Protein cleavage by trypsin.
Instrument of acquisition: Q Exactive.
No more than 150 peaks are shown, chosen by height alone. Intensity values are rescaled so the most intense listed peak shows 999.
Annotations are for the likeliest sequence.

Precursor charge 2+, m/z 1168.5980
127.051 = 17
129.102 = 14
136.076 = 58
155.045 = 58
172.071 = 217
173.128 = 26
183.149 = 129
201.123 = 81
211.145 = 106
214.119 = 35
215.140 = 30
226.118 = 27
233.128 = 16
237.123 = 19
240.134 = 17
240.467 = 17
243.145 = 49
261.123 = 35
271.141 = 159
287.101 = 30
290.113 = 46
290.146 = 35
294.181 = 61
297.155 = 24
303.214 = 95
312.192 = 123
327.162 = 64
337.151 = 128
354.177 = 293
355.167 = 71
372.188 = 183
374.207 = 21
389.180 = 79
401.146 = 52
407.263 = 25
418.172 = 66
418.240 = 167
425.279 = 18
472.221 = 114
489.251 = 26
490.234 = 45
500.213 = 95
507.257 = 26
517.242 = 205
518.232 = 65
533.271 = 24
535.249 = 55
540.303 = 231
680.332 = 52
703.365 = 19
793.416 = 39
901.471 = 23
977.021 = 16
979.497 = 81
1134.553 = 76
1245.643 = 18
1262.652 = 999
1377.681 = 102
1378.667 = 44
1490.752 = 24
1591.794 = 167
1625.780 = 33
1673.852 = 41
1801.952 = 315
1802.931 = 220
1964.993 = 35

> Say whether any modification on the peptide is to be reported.
No.

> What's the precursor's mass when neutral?
With 1.00728 as the proton mass, (m/z − 1.00728) × 2 = 2335.181 Da.

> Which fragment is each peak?
303.214: y2, 418.240: y3, 533.271: y4, 680.332: y5, 793.416: y6, 979.497: y7, 1262.652: y10, 1377.681: y11, 1490.752: y12, 1591.794: y13, 1801.952: y15, 901.471: y15++, 1964.993: y16, 172.071: b2, 271.141: b3, 372.188: b4, 535.249: b5, 129.102: y1-H2O, 1245.643: y10-NH3, 155.045: b2-NH3, 354.177: b4-H2O, 355.167: b4-NH3, 517.242: b5-H2O, 518.232: b5-NH3, 243.145: a3, 507.257: a5, 173.128: int. VT-CO, 183.149: int. PI-CO, 201.123: int. VT, 211.145: int. PI, 214.119: int. NV, 215.140: int. IT, 233.128: int. YP-CO, 261.123: int. YP, 294.181: int. PIT-H2O, 312.192: int. PIT, 374.207: int. YPI, 540.303: int. PITID, 136.076: immonium Y

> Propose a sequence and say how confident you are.
GNVTYPITIDPSVWIFDDRK 99%

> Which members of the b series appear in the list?
b2, b3, b4 and b5.

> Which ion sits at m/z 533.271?
The ion y4 accounts for m/z 533.271: the last 4 residues (DDRK), charge 1+.

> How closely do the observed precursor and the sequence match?
The deviation from the calculated m/z of 1168.5997 is -1.5 ppm.